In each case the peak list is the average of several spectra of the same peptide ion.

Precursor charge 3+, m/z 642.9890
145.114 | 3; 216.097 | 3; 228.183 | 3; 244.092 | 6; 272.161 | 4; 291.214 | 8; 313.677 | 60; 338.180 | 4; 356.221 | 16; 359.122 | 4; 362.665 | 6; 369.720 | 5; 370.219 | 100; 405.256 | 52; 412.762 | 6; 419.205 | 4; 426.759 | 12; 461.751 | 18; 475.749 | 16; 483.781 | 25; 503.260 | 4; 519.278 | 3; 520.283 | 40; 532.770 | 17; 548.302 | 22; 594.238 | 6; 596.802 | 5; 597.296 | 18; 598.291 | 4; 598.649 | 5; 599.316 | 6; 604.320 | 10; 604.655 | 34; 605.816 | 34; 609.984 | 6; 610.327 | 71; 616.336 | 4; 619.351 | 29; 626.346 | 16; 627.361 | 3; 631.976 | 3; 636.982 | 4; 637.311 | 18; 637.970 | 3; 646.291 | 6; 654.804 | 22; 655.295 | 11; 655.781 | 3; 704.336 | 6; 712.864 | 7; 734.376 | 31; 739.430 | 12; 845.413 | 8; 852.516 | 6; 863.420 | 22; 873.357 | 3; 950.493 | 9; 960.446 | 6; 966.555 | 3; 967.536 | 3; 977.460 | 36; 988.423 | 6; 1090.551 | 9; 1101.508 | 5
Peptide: (itraq4)-RQNT(ph)LLNEDVDNK(itraq4) (99%)
PTMs: an iTRAQ 4-plex tag on the N-terminus, phosphorylation on T4 and an iTRAQ 4-plex tag on K13; Bond coverage: 10 of 12; Order taken from the database: R1-N3
Ion assignments: y1 = 291.21, y2 = 405.26, y3 = 520.28, y4 = 619.35, y5 = 734.38, y6 = 863.42, y7 = 977.46, y8 = 1090.55, b3++ = 272.16, b4++ = 362.67, b5++ = 419.21, b6 = 950.49, b6++ = 475.75, b7++ = 532.77, b8++ = 597.30, b9++ = 654.80, b10++ = 704.34, y3-NH3 = 503.26, y6-H2O = 845.41, y7-NH3 = 960.45, b4-H3PO4 = 626.35, b4-H3PO4++ = 313.68, b5-H3PO4 = 739.43, b5-H3PO4++ = 370.22, b6-H3PO4 = 852.52, b6-H3PO4++ = 426.76, b7-H3PO4 = 966.56, b7-H3PO4++ = 483.78, b8-H3PO4++ = 548.30, b9-H3PO4++ = 605.82, b9-NH3++ = 646.29, b11-H3PO4++ = 712.86, precursor-H3PO4+++ = 610.33, precursor-H2O+++ = 636.98, precursor-NH3+++ = 637.31, internal NE-CO = 216.10, internal NE = 244.09, internal NED = 359.12, b9++ isotope = 655.30

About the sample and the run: Biological source: Plasmodium falciparum. How were the ions fragmented? By HCD.